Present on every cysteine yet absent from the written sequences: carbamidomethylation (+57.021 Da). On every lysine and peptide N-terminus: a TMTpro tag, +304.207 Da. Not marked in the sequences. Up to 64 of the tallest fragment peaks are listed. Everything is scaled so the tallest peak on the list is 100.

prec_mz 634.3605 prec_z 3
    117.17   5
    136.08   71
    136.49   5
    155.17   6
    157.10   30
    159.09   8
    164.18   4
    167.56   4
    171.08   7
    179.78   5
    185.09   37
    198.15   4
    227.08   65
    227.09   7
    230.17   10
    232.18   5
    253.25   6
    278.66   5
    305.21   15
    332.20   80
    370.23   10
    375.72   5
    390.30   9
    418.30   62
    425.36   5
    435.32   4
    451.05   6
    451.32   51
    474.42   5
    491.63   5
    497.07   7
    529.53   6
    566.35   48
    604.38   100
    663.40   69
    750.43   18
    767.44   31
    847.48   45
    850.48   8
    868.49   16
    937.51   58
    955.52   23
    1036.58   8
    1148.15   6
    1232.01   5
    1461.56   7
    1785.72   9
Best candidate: LWYTSVPSPDK (confidence 0.99)
Calculated monoisotopic mass: 1900.0591 Da
Share of listed intensity explained: 79%
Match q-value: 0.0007
Order not shown by the fragments: none
Assignments:
    117.17   5 "unassigned"
    136.08   71 "immonium Y"
    136.49   5 "unassigned"
    155.17   6 "unassigned"
    157.10   30 "int. PS-CO"
    159.09   8 "immonium W"
    164.18   4 "unassigned"
    167.56   4 "unassigned"
    171.08   7 "unassigned"
    179.78   5 "unassigned"
    185.09   37 "int. PS"
    198.15   4 "unassigned"
    227.08   65 "unassigned"
    227.09   7 "unassigned"
    230.17   10 "unassigned"
    232.18   5 "unassigned"
    253.25   6 "unassigned"
    278.66   5 "unassigned"
    305.21   15 "tag ion"
    332.20   80 "y(3)++"
    370.23   10 "unassigned"
    375.72   5 "y(4)++"
    390.30   9 "a(1)"
    418.30   62 "b(1)"
    425.36   5 "unassigned"
    435.32   4 "unassigned"
    451.05   6 "unassigned"
    451.32   51 "y(1)"
    474.42   5 "unassigned"
    491.63   5 "unassigned"
    497.07   7 "unassigned"
    529.53   6 "unassigned"
    566.35   48 "y(2)"
    604.38   100 "b(2)"
    663.40   69 "y(3)"
    750.43   18 "y(4)"
    767.44   31 "b(3)"
    847.48   45 "y(5)"
    850.48   8 "b(4)-H2O"
    868.49   16 "b(4)"
    937.51   58 "b(5)-H2O"
    955.52   23 "b(5)"
    1036.58   8 "b(6)-H2O"
    1148.15   6 "unassigned"
    1232.01   5 "unassigned"
    1461.56   7 "unassigned"
    1785.72   9 "unassigned"

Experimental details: The digest was prepared with trypsin. Instrument | Orbitrap Exploris 480. Peaks come from MaxQuant's processed lists, in which most multiply charged fragments are given as 1+.